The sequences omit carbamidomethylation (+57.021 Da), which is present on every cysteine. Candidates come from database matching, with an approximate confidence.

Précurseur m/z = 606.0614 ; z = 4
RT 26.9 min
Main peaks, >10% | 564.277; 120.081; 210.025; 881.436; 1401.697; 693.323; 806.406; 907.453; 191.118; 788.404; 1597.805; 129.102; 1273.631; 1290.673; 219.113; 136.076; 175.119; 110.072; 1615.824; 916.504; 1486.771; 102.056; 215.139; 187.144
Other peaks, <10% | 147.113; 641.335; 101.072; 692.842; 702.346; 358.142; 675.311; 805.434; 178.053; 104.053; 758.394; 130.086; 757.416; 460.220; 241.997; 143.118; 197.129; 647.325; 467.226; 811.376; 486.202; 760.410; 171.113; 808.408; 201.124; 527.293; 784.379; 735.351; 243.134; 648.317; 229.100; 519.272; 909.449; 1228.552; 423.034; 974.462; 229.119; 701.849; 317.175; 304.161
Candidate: LRQENFKPMEQITLEPYER
Confidence: confident, 99%
Alternative assignments: none
PTMs: none; Elemental formula: C107H169N29O33S; Matched intensity: 66%; Protein match: rRNA 2'-O-methyltransferase fibrillarin (ACA1_025690, L8GIQ2); Organism: Acanthamoeba castellanii; Measured neutral mass: 2420.216 Da; Order not fixed by the main ion series: L1-E4, P8-E10
Explained peaks: 175.119 is y1; 304.161 is y2; 467.226 is y3; 564.277 is y4; 693.323 is y5; 806.406 is y6; 907.453 is y7; 527.293 is b4; 641.335 is b5; 788.404 is b6; 916.504 is b7; 1273.631 is b10; 1401.697 is b11; 1615.824 is b13; 808.408 is b13²⁺; 675.311 is y5-H2O; 191.118 is b3-NH3²⁺; 692.842 is b11-NH3²⁺; 1597.805 is b13-H2O; 760.410 is a6; 187.144 is internal IT-CO; 197.129 is internal IT-H2O; 215.139 is internal IT; 229.100 is internal PM; 243.134 is internal LE; 358.142 is internal PME; 486.202 is internal PMEQ; 101.072 is Imm-Q; 102.056 is Imm-E; 104.053 is Imm-M; 120.081 is Imm-F; 136.076 is Imm-Y

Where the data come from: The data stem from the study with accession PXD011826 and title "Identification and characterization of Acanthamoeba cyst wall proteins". Sample organism: Acanthamoeba castellanii str. Neff. The sample: strain: Neff; material: purified mature cyst walls. The protein sample was treated with trypsin for digestion.